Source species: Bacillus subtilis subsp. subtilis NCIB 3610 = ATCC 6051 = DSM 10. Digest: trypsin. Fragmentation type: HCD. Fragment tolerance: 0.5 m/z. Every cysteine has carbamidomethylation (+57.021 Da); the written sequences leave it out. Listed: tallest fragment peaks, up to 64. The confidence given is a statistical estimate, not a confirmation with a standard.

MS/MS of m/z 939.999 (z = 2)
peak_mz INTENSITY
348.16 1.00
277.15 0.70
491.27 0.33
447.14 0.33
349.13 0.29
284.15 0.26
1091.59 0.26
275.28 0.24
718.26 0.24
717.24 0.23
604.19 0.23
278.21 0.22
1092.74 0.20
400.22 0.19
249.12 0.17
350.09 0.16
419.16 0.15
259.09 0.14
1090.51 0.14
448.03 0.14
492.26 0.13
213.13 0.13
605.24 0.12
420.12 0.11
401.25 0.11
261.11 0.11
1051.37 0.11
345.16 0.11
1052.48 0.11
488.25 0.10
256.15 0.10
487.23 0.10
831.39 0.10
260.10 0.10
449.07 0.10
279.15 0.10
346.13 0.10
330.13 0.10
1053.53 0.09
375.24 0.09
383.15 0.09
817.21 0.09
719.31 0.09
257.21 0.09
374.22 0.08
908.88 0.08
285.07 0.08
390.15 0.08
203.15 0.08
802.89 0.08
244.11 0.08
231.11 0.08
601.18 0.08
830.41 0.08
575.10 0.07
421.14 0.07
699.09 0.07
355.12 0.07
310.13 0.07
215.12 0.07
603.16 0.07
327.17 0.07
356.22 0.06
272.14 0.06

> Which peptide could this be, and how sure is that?
M(ox)EAVLDNPYILITDKK
Chance of being right: 99%

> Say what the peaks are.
[(249.12, "a2"), (259.09, "b2-H2O"), (275.28, "y2"), (277.15, "b2"), (330.13, "b3-H2O"), (348.16, "b3"), (390.15, "y3"), (419.16, "a4"), (447.14, "b4"), (491.27, "y4"), (492.26, "y4 isotope"), (603.16, "y10^2"), (604.19, "y5"), (605.24, "y5 isotope"), (717.24, "y6 or y12^2"), (830.41, "y7"), (1090.51, "y9")]